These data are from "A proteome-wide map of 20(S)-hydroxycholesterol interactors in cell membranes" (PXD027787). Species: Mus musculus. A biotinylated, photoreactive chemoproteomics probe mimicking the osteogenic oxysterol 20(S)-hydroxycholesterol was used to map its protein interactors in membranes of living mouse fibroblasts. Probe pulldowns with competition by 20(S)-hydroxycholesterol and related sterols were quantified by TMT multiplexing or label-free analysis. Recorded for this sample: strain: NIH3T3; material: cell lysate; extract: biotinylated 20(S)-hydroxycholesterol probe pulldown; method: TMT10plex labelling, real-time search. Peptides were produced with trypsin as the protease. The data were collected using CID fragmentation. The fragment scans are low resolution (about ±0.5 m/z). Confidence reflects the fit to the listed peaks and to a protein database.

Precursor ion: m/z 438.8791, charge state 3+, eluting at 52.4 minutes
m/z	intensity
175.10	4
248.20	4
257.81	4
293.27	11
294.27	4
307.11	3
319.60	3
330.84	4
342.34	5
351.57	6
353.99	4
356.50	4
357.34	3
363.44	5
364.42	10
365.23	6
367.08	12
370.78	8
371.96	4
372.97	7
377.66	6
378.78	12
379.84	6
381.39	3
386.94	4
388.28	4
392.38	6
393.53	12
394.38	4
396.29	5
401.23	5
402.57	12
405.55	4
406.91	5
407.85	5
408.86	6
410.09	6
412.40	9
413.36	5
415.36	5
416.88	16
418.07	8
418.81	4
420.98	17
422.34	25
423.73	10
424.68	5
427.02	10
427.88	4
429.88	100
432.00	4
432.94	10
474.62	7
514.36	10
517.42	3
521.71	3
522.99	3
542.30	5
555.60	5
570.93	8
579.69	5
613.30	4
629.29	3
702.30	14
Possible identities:
1. (+229.16)-HFVC(+57.02)DHDR (very strong, 98%)
Chemical formula: C53[13C]4H84N17[15N]O16S
Share of listed intensity explained: 14%
Organism: Mus musculus
Fragment ions: 175.10 = y1; 367.08 = b1; 427.02 = y3; 427.88 = y3 isotope; 432.94 = precursor-H2O+++; 514.36 = b2; 542.30 = y4; 613.30 = b3; 702.30 = y5